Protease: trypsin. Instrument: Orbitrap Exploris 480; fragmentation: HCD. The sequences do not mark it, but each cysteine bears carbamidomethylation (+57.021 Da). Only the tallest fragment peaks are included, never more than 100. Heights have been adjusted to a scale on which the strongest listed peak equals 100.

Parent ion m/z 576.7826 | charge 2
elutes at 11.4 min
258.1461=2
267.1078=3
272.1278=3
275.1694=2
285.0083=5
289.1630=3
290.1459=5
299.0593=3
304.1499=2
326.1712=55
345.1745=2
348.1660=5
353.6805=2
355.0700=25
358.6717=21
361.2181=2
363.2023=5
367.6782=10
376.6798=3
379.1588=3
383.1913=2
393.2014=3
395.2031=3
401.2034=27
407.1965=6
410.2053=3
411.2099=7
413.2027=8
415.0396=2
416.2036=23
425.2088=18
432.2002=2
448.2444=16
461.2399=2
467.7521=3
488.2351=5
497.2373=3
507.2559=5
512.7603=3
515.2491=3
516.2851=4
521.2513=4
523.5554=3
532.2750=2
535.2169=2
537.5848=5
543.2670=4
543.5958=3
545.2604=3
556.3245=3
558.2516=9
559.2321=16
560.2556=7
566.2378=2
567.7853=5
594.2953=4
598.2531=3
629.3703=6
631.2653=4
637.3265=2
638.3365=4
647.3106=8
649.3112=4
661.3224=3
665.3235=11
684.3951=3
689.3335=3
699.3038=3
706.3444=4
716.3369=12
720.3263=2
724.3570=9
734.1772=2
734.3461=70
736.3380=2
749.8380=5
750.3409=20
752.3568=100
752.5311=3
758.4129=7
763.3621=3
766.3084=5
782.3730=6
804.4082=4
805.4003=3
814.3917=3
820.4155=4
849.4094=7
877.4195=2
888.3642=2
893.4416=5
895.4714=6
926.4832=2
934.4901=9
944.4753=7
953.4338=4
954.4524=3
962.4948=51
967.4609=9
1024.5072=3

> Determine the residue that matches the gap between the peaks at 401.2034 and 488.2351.
Taking the difference yields 87.0317, in agreement with serine (S), residue mass 87.0320.

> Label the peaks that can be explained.
* 304.15 = y3
* 401.20 = y4
* 488.24 = y5
* 363.20 = b3
* 507.26 = b5
* 665.32 = b7
* 752.36 = b8
* 376.68 = b8^2+
* 849.41 = b9
* 425.21 = b9^2+
* 962.49 = b10
* 383.19 = y4-H2O
* 647.31 = b7-H2O
* 734.35 = b8-H2O
* 367.68 = b8-H2O^2+
* 416.20 = b9-H2O^2+
* 944.48 = b10-H2O
* 637.33 = a7
* 724.36 = a8
* 326.17 = internal-PID
* 379.16 = internal-AYGS
* 413.20 = internal-SPID

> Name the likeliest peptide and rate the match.
* KAYGSASSPIDG - secure, 99%

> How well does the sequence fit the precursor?
Taking 576.7802 as the calculated m/z, the error equals +4.1 ppm.